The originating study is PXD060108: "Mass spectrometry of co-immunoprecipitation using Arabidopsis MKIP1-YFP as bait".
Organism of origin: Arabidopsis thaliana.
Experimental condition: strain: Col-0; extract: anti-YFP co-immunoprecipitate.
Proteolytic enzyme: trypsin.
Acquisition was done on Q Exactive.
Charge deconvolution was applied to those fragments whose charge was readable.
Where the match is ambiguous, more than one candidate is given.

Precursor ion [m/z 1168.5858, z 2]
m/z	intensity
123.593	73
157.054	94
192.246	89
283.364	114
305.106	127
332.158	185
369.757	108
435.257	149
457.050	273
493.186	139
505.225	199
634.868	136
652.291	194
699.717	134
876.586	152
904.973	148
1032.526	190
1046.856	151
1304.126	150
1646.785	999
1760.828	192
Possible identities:
1. FTTLLNPSSVDEPVLAFGDDAK: 0.60
Ion assignments: 505.225 (y5); 652.291 (y6); 1032.526 (y10); 1646.785 (y16); 1760.828 (y17); 332.158 (b3-H2O)